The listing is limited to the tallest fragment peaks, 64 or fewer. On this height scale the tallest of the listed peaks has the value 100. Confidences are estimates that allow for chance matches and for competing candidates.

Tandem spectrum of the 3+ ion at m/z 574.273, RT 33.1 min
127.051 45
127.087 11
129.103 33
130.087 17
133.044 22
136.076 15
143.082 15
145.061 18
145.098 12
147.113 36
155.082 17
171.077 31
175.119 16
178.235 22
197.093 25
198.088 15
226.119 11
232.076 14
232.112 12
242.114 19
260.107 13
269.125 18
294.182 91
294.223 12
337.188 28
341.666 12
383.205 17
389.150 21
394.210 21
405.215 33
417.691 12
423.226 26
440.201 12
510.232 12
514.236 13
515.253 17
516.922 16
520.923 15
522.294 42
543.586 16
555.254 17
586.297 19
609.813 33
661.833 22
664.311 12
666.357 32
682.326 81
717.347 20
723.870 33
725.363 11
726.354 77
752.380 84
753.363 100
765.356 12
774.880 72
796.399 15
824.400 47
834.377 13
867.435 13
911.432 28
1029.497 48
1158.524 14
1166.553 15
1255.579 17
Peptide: (+57.02)-DPERPGTSAAC(+57.02)VEFK
Match probability: 0.85
Runners-up: other (confidence 0.15)
Calculated monoisotopic mass: 1719.7886 Da | Intensity explained: 60% | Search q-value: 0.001 | Source protein: Cartilage intermediate layer protein 2 (CILP2, Q8IUL8) | Organism: Homo sapiens
Annotated peaks:
147.11,y1
294.18,y2
423.23,y3
522.29,y4
682.33,y5
341.67,y5²⁺
753.36,y6
824.40,y7
911.43,y8
1166.55,y11
661.83,y12²⁺
726.35,y13²⁺
774.88,y14²⁺
516.92,y14³⁺
555.25,b4
129.10,y1-H2O
130.09,y1-NH3
405.22,y3-H2O
664.31,y5-H2O
717.35,y13-H2O²⁺
269.13,b4-H2O²⁺
440.20,b8-H2O²⁺
145.06,a1
242.11,a2
127.09,int. PG-CO
143.08,int. AA
155.08,int. PG
232.08,int. AC(+57.02)
232.11,int. C(+57.02)V-CO
260.11,int. C(+57.02)V
383.21,int. PER
389.15,int. C(+57.02)VE
133.04,imm. C(cam)

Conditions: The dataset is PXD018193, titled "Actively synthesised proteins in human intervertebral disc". The sample derives from Homo sapiens. Disc explants cultured 7 days in hypoxia with Arg6/Lys4 SILAC medium; pulverised, GuHCl extraction, ethanol precipitation, TCEP/iodoacetamide, Trypsin/LysC digestion; nanoLC C18 50 cm, Orbitrap Fusion Lumos positive DDA HCD. Conditions of this sample: material: annulus fibrosus; clinical group: adolescent idiopathic scoliosis (young, non-degenerated); treatment: ex vivo explant culture with heavy arginine and lysine in hypoxia (1% oxygen); time: 7 days; medium: arginine- and lysine-free alpha-MEM with 10% dialysed FBS, Arg6 and Lys4. The sample was digested using trypsin. The instrument in this experiment was Orbitrap Fusion Lumos; ions were fragmented by HCD.